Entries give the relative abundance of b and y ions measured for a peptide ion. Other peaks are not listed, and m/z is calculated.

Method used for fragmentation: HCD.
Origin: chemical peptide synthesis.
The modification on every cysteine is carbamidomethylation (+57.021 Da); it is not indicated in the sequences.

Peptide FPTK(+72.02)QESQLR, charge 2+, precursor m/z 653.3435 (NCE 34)
175.119 : 28 y1
245.128 : 19 b2
288.203 : 8 y2
346.176 : 8 b3
416.262 : 5 y3
480.759 : 10 y7^2+
503.294 : 28 y4
531.283 : 10 y8^2+
546.292 : 4 b4
579.809 : 100 y9^2+
632.336 : 42 y5
674.351 : 3 b5
760.395 : 80 y6
803.393 : 5 b6
960.511 : 56 y7
1018.484 : 1 b8
1061.559 : 89 y8
1158.611 : 22 y9

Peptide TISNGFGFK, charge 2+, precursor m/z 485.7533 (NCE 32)
147.113 : 30 y1
215.139 : 37 b2
294.181 : 11 y2
302.171 : 1 b3
351.203 : 14 y3
498.271 : 4 y4
555.293 : 14 y5
669.336 : 13 y6
756.367 : 100 y7
824.394 : 2 b8
869.452 : 2 y8

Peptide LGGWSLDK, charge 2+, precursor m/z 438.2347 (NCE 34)
147.113 : 3 y1
171.113 : 2 b2
228.134 : 100 b3
414.214 : 6 b4
501.246 : 1 b5
614.330 : 1 b6
705.357 : 1 y6
762.378 : 4 y7

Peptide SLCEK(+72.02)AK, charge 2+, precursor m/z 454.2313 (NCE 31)
147.113 : 48 y1
201.123 : 100 b2
218.150 : 33 y2
274.158 : 1 y4^2+
345.660 : 1 b5^2+
361.154 : 1 b3
418.266 : 56 y3
490.197 : 1 b4
547.309 : 63 y4
761.350 : 1 b6

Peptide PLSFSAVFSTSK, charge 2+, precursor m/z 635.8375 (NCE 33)
147.113 : 20 y1
211.144 : 56 b2
234.145 : 10 y2
298.176 : 20 b3
335.193 : 10 y3
422.225 : 26 y4
445.245 : 5 b4
569.293 : 38 y5
668.361 : 15 y6
739.398 : 13 y7
826.430 : 34 y8
973.499 : 24 y9
1060.531 : 100 y10
1173.615 : 27 y11

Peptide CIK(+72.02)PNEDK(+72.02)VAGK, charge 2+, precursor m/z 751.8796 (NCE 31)
147.113 : 4 y1
204.134 : 11 y2
274.122 : 1 b2
275.171 : 16 y3
374.240 : 6 y4
466.738 : 1 y8^2+
515.264 : 8 y9^2+
574.356 : 8 y5
615.322 : 20 y10^2+
678.827 : 1 b11^2+
689.383 : 6 y6
814.376 : 1 b6
818.425 : 3 y7
932.468 : 4 y8
1029.521 : 100 y9
1229.637 : 21 y10
1342.721 : 1 y11

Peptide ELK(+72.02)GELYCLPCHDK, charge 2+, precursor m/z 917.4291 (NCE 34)
147.113 : 70 y1
243.134 : 23 b2
262.140 : 22 y2
399.199 : 100 y3
443.250 : 77 b3
500.271 : 54 b4

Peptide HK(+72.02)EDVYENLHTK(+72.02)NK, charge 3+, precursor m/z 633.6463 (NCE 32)
131.081 : 1 y2^2+
147.113 : 25 y1
234.116 : 1 b3^2+
261.156 : 25 y2
291.630 : 7 b4^2+
338.182 : 66 b2
350.193 : 34 y5^2+
406.735 : 12 y6^2+
422.695 : 6 b6^2+
461.272 : 27 y3
463.756 : 12 y7^2+
467.225 : 8 b3
487.217 : 7 b7^2+
528.278 : 9 y8^2+
562.320 : 67 y4
582.252 : 43 b4
600.780 : 7 b9^2+
609.809 : 14 y9^2+
659.344 : 3 y10^2+
669.310 : 6 b10^2+
681.320 : 100 b5
699.378 : 74 y5
716.857 : 3 y11^2+
719.833 : 5 b11^2+
781.378 : 15 y12^2+
812.462 : 12 y6
819.892 : 7 b12^2+
844.384 : 38 b6
876.913 : 5 b13^2+
881.436 : 24 y13^2+
926.505 : 31 y7
973.426 : 20 b7
1055.548 : 24 y8
1087.469 : 27 b8
1200.553 : 19 b9
1218.611 : 11 y9
1317.680 : 1 y10
1337.612 : 2 b10
1432.707 : 5 y11
1438.660 : 1 b11

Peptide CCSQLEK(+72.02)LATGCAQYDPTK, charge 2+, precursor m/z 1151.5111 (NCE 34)
147.113 : 27 y1
345.213 : 100 y3
460.240 : 35 y4
623.304 : 24 y5